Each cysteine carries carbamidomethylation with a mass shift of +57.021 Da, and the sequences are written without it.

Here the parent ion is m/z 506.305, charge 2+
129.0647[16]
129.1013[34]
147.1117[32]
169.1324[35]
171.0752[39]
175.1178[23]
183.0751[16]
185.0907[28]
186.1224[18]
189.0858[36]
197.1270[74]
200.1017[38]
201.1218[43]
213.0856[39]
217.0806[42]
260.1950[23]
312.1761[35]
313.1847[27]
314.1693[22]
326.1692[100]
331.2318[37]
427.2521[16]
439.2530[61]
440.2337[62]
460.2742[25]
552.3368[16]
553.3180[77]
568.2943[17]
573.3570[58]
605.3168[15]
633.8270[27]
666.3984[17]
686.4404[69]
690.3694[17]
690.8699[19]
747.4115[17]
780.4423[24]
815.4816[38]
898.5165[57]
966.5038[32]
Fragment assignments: 326.1692 [b3], 197.1270 [b2], 686.4404 [y6], 439.2530 [b4], 573.3570 [y5], 815.4816 [y7], 331.2318 [y3], 169.1324 [a2], 129.1013 [y1-18], 147.1117 [y1], 460.2742 [y4], 260.1950 [y2], 314.1693 [internal LEA], 427.2521 [internal LLEA], 552.3368 [b5]
Best candidate: (+26.02)-LGELLEALK 60%
Precursor neutral mass: 1010.595 Da

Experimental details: Proteins were subjected to digestion with trypsin. Fragmentation: HCD; instrument: Orbitrap Fusion Lumos.